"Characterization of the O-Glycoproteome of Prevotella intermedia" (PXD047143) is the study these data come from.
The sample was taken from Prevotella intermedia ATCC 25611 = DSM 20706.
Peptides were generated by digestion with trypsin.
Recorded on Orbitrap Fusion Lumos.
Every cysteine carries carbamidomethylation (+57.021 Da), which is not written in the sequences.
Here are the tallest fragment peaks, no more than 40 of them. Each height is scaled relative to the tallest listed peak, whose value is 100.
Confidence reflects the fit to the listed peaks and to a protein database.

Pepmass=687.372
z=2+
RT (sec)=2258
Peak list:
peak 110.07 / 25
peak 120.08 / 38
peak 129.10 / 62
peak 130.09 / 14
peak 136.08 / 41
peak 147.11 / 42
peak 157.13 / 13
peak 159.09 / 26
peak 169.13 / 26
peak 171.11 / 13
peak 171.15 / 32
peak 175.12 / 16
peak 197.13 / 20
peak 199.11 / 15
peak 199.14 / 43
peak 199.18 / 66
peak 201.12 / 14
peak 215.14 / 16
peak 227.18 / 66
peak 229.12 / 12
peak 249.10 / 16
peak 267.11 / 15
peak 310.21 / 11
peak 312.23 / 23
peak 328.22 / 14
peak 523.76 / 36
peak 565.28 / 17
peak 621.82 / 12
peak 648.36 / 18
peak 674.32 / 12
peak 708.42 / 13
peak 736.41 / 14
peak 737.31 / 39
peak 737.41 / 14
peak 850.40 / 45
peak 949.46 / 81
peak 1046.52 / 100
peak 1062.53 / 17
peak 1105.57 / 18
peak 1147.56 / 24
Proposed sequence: ILTPVLSDEQMK
P(correct): 0.99
Calculated monoisotopic mass: 1372.7272 Da
Matched intensity: 57%
Bond coverage: 5 of 11
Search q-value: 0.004
Protein: Small ribosomal subunit protein bS6 (rpsF, A0A0H5BL28)
Species: Prevotella intermedia
Neutral mass: 1372.729 Da
Specificity: one end was not made by the enzyme
Order taken from the database: P4-V5, S7-M11
Ions assigned:
- 129.10: y1-H2O
- 130.09: y1-NH3
- 147.11: y1
- 169.13: int(PV-CO)
- 171.11: int(TP-CO)
- 197.13: int(PV)
- 199.11: int(TP)
- 199.18: a2
- 201.12: int(LS)
- 215.14: int(LT)
- 227.18: b2
- 310.21: b3-H2O
- 328.22: b3
- 523.76: y9++
- 565.28: y10-H2O++
- 621.82: y11-H2O++
- 737.31: y6
- 850.40: y7
- 1046.52: y9
- 1147.56: y10